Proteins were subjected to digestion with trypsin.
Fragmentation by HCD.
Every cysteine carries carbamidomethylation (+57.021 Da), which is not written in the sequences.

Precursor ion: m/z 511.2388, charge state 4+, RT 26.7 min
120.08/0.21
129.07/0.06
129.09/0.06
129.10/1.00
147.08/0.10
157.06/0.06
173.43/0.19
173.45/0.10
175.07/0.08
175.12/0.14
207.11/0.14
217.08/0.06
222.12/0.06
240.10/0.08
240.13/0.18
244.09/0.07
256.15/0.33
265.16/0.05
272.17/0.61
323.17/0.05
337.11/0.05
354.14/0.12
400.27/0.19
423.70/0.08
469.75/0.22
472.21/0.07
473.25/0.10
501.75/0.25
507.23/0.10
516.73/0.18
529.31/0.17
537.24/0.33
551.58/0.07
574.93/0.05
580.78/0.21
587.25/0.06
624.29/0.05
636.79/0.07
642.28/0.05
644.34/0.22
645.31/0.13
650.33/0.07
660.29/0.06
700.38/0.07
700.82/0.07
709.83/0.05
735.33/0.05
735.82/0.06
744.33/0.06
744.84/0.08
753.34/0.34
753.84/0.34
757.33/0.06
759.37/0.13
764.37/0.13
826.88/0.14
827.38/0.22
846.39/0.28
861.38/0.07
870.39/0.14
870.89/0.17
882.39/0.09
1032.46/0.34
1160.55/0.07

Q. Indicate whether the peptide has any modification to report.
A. None.

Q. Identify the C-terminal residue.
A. The residue is arginine (R).

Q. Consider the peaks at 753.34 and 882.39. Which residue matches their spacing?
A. A gap of 129.05 fits glutamate (E), residue mass 129.04.

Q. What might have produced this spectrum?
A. KSSSFSEEKGESDDEKPR
Match confidence: very high, 99%

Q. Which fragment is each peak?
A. 175.12 y1 +R | 272.17 y2 +P | 400.27 y3 +K | 529.31 y4 +E | 265.16 y4^2+ | 644.34 y5 +D | 759.37 y6 +D | 846.39 y7 +S | 423.70 y7^2+ | 1032.46 y9 +GE | 516.73 y9^2+ | 1160.55 y10 +K | 580.78 y10^2+ | 645.31 y11^2+ +E | 709.83 y12^2+ +E | 826.88 y14^2+ +FS | 551.58 y14^3+ | 870.39 y15^2+ +S | 624.29 b6 | 753.34 b7 +E | 882.39 b8 +E | 642.28 b12^2+ | 757.33 b14^2+ +DD | 256.15 y4-H2O^2+ | 636.79 y11-NH3^2+ | 700.82 y12-H2O^2+ | 744.33 y13-H2O^2+ | 744.84 y13-NH3^2+ | 861.38 y15-H2O^2+ | 735.33 b7-H2O | 147.08 internal-SS-CO | 157.06 internal-SS-H2O | 175.07 internal-SS | 217.08 internal-SE | 120.08 imm. F | 827.38 y14^2+ M+1 | 870.89 y15^2+ M+1